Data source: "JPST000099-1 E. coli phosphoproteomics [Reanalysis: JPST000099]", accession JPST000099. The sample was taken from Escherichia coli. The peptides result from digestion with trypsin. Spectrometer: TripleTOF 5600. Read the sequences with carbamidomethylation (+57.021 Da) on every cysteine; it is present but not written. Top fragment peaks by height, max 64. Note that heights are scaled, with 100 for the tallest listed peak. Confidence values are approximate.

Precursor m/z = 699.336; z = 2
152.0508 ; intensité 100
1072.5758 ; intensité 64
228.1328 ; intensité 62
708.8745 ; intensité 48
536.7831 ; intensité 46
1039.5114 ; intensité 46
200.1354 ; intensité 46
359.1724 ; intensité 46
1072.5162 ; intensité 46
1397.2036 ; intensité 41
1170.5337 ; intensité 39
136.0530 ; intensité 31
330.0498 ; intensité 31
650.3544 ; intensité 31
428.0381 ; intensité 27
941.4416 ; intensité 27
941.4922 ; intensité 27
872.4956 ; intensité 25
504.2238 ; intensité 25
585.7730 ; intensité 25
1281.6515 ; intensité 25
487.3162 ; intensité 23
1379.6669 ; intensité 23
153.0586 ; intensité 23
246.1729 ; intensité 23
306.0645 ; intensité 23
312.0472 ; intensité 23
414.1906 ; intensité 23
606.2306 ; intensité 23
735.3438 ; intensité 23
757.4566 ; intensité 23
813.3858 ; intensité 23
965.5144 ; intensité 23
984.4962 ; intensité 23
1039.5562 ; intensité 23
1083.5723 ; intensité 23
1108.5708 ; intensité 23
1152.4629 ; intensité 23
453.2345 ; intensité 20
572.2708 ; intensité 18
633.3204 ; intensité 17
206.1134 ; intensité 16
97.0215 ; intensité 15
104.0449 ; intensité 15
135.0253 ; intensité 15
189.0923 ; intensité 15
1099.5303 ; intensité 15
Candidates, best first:
  NLMS(+79.97)DGNVQIVK [99%]
Monoisotopic mass: 1396.6422 Da
Intensity explained: 28%
Bonds covered: 6 of 11
Protein match: Uncharacterized protein YdhQ (ydhQ, Q8X621)
Residues: 7-18
Measured neutral mass: 1396.657 Da
Ion assignments: a2 at 200.1354, b2 at 228.1328, b3 at 359.1724, y4 at 487.3162, y10-98^2+ at 536.7831, y10^2+ at 585.7730, y7 at 757.4566, y8 at 872.4956, y9-98 at 941.4922, b10 at 1152.4629, y10 at 1170.5337